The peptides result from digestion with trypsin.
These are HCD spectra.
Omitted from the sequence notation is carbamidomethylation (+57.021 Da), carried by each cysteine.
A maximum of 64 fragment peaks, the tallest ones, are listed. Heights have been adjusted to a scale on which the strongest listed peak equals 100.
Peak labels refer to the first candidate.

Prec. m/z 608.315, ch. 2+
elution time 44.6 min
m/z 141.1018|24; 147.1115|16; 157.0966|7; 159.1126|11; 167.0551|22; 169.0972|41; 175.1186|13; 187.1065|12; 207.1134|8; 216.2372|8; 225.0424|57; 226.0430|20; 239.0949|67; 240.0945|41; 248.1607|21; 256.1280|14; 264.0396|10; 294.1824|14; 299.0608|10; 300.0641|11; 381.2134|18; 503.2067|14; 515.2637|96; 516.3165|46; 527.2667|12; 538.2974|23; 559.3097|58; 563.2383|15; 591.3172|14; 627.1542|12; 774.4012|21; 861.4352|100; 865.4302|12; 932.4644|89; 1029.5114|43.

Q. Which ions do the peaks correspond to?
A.
147.1115	y1
248.1607	y2
559.3097	y5
774.4012	y7
861.4352	y8
932.4644	y9
1029.5114	y10
515.2637	y10++
187.1065	b2
169.0972	b2-H2O
159.1126	a2
256.1280	int SPA

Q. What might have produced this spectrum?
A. VSPASTNPDVTK 99%

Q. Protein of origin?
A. Ethanolamine utilization protein EutJ (AZI86_03755, A0A150WPR4, Bdellovibrio bacteriovorus), residues 120 to 131 (not unique: other genes encoding it, 1).